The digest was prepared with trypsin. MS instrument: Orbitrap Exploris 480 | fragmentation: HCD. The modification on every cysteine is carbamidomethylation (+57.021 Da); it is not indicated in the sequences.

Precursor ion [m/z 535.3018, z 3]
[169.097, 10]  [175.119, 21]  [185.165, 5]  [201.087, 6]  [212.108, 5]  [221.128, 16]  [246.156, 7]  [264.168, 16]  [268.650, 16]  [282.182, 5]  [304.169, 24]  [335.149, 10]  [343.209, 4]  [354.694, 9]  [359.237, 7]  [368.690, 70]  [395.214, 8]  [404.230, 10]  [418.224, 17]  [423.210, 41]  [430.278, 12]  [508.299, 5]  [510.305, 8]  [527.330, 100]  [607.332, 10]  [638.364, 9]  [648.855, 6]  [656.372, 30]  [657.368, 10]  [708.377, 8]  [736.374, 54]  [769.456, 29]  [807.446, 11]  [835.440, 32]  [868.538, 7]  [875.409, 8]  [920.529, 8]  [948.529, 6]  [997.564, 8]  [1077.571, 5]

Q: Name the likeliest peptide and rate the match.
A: REHIAEVIEPALAR (secure, 99%)

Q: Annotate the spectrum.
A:
175.119: y1
246.156: y2
359.237: y3
430.278: y4
527.330: y5
264.168: y5²⁺
656.372: y6
769.456: y7
997.564: y9
423.210: b3
212.108: b3²⁺
268.650: b4²⁺
607.332: b5
304.169: b5²⁺
736.374: b6
368.690: b6²⁺
835.440: b7
418.224: b7²⁺
948.529: b8
1077.571: b9
510.305: y5-NH3
638.364: y6-H2O
395.214: a3
708.377: a6
807.446: a7
920.529: a8
169.097: int(PA)
201.087: int(AE)
282.182: int(PAL)